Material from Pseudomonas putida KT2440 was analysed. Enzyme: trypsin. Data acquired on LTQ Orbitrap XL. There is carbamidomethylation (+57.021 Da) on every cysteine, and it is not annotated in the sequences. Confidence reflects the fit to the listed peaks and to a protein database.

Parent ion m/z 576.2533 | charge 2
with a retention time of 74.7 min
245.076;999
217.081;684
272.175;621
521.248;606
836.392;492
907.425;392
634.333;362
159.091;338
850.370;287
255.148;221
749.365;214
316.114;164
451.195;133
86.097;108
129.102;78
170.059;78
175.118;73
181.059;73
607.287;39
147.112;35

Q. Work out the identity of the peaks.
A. 175.118 y1 +R; 521.248 y5; 634.333 y6 +L; 749.365 y7 +D; 836.392 y8 +S; 907.425 y9 +A; 245.076 b2 +DE; 316.114 b3 +A; 217.081 a2; 86.097 immonium L/I

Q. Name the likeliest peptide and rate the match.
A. {"DEASDLGGTMR": 0.99}

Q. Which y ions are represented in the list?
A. y1, y5, y6, y7, y8 and y9.

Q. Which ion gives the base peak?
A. The signal at m/z 245.076 corresponds to b2, namely the first 2 residues (DE), charge 1+.

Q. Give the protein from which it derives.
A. CTP synthase (pyrG, Q88MG1), residues 429 to 439.

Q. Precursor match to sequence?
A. Calculated m/z 576.2535 implies an error of -0.4 ppm.